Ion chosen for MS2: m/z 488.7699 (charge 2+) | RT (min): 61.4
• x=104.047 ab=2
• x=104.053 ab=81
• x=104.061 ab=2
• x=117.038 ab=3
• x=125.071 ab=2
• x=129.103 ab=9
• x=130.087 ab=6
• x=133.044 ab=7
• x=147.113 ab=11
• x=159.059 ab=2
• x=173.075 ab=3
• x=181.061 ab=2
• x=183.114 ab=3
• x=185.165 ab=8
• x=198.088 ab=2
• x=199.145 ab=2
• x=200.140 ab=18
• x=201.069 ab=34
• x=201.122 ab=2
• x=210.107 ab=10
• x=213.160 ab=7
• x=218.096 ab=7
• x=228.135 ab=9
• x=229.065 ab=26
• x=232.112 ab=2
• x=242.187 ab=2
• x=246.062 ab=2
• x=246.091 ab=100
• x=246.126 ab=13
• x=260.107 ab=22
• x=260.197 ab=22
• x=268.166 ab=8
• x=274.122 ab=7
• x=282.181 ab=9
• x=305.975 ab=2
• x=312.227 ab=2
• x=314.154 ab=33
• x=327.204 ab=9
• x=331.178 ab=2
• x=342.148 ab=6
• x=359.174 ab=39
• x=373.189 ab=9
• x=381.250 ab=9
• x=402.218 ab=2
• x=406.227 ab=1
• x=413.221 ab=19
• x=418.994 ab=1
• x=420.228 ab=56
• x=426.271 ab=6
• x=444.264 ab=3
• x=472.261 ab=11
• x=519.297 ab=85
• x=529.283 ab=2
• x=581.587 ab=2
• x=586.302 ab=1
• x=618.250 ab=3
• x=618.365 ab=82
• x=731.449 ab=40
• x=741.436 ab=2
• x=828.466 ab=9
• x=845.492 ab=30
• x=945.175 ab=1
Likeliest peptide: MNIVVC(cam)IK - fair or MNIVVC(cam)LK - speculative
Assigned peaks, assuming the first:
y1 147.113
y2 260.197
y3 420.228
y4 519.297
y5 618.365
y6 731.449
y7 845.492
b2 246.091
b3 359.174
y1-H2O 129.103
y1-NH3 130.087
y2-H2O 242.187
y3-H2O 402.218
y7-NH3 828.466
b2-NH3 229.065
b3-NH3 342.148
a2 218.096
a3 331.178
internal-IV-CO 185.165
internal-VV 199.145
internal-NI-CO 200.140
internal-IV 213.160
internal-NI 228.135
internal-VC(cam)-CO 232.112
internal-C(cam)I-CO 246.126
internal-VC(cam) 260.107
internal-C(cam)I 274.122
internal-IVV 312.227
internal-NIV 327.204
internal-VC(cam)I 373.189
internal-NIVV 426.271
internal-IVVC(cam) 472.261
immonium M 104.053
immonium C(cam) 133.044

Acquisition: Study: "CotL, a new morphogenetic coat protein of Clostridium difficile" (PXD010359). The sample is from Clostridioides difficile 630. Cleaved with trypsin. Fragmentation was carried out by HCD, with Q Exactive HF as the instrument.